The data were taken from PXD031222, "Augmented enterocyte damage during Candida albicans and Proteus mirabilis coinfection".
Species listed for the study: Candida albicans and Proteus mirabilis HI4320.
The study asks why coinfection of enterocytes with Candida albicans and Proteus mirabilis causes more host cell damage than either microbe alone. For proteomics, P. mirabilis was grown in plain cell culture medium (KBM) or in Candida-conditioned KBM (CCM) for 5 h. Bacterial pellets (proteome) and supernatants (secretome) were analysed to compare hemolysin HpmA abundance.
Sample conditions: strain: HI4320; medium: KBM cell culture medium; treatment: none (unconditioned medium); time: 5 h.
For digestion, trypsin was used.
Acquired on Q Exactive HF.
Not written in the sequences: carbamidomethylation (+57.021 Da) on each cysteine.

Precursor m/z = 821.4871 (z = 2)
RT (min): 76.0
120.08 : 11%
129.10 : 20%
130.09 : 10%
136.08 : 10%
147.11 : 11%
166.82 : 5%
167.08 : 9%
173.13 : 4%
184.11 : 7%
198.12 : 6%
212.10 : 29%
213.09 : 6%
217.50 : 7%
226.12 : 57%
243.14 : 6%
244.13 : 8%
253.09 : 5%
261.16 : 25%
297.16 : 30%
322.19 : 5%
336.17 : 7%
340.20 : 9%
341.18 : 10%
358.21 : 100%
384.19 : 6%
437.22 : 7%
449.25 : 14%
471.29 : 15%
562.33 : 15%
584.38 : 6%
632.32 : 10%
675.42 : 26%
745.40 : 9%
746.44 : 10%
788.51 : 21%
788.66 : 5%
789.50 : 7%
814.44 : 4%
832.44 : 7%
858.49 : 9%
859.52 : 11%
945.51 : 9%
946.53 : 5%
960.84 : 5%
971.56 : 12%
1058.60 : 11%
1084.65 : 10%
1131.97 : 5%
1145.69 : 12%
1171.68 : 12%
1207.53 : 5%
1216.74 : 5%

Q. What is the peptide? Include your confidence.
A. ISPQAPTHILIIPNK - 0.99

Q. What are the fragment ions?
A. 147.11 -> y1+, 261.16 -> y2+, 358.21 -> y3+, 471.29 -> y4+, 584.38 -> y5+, 1145.69 -> y10+, 1216.74 -> y11+, 832.44 -> b8+, 945.51 -> b9+, 1058.60 -> b10+, 1171.68 -> b11+, 129.10 -> y1-H2O+, 130.09 -> y1-NH3+, 243.14 -> y2-H2O+, 244.13 -> y2-NH3+, 340.20 -> y3-H2O+, 341.18 -> y3-NH3+, 173.13 -> a2+, 297.16 -> int(PQA), 336.17 -> int(PTH), 384.19 -> int(SPQA), 449.25 -> int(PTHI), 562.33 -> int(PTHIL)

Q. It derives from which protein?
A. Nucleotide-binding protein (PMI0869, B4EVE3, Proteus mirabilis), residues 32 to 46.

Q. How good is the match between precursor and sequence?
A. The theoretical m/z is 821.4880, which gives an error of -1.1 ppm.